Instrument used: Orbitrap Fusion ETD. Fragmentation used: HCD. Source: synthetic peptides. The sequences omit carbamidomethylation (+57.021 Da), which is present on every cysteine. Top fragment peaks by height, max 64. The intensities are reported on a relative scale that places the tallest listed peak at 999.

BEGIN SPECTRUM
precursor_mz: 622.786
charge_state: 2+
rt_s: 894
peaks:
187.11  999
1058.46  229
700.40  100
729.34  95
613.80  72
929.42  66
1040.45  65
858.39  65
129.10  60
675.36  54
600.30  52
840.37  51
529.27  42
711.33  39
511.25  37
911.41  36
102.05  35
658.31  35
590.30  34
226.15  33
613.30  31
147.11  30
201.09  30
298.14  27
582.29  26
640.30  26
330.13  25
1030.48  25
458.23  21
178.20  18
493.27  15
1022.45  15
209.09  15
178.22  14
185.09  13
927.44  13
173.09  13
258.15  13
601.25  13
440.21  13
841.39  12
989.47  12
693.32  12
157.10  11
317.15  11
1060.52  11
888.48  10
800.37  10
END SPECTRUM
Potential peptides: {"EAEKAAEEAEPA": "99%"}
Modified residues: none
Monoisotopic mass: 1243.5568 Da
Backbone bonds with an ion: 9 of 11
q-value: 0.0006
Precursor neutral mass: 1243.557 Da
Cleavage: one end was not made by the enzyme
Order not fixed by the main ion series: E1-A2, P11-A12
Fragment assignments:
* 102.05 = a1
* 173.09 = a2
* 187.11 = y2
* 201.09 = b2
* 258.15 = EK internal
* 298.14 = y3-H2O
* 330.13 = b3
* 440.21 = b4-H2O
* 458.23 = b4
* 511.25 = b5-H2O
* 529.27 = b5
* 582.29 = b6-H2O
* 600.30 = b6
* 711.33 = b7-H2O
* 729.34 = b7
* 840.37 = b8-H2O
* 841.39 = b8-H2O 13C
* 858.39 = b8
* 911.41 = b9-H2O
* 929.42 = b9
* 1030.48 = a10
* 1040.45 = b10-H2O
* 1058.46 = b10